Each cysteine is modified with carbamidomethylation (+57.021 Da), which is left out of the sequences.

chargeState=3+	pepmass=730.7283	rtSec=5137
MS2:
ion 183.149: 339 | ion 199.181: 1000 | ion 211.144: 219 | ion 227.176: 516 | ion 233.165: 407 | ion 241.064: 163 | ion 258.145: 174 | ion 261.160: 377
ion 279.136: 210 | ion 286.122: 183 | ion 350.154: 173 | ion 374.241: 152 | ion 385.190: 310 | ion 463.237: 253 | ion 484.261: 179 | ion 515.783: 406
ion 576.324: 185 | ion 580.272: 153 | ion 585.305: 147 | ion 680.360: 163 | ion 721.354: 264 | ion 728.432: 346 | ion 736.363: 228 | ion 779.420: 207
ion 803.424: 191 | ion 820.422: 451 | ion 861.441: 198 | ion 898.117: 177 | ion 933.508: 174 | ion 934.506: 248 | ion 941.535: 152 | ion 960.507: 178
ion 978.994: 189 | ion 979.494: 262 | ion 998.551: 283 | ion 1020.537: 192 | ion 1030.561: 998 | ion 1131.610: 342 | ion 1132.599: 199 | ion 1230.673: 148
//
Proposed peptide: IFMALPGMVVTPIVMNSLEK (firm)
Chemical formula: C100H168N22O26S3; Monoisotopic mass: 2189.1662 Da; Explained intensity: 55%; Bonds covered: 10 of 19; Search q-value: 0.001; Protein: Sidoreflexin (PSYICH_LOCUS658, A0A9P0CI27); Measured neutral mass: 2189.163 Da
What each peak is:
m/z 721.354: y6
m/z 820.422: y7
m/z 933.508: y8
m/z 1030.561: y9
m/z 515.783: y9^2
m/z 1131.610: y10
m/z 1230.673: y11
m/z 261.160: b2
m/z 463.237: b4
m/z 576.324: b5
m/z 861.441: b8
m/z 960.507: b9
m/z 258.145: y2-H2O
m/z 233.165: a2
m/z 183.149: internal LP-CO
m/z 211.144: internal LP
m/z 286.122: internal PGM
m/z 350.154: internal FMA
m/z 385.190: internal PGMV
m/z 484.261: internal PGMVV
m/z 585.305: internal PGMVVT

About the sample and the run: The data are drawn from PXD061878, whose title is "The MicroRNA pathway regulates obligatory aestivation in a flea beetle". Organism of origin: Psylliodes chrysocephalus. Sample conditions: material: whole body, adult females (pool of 4). The proteins were cleaved with trypsin. The mass spectrometer used was Q Exactive, with HCD as the fragmentation method.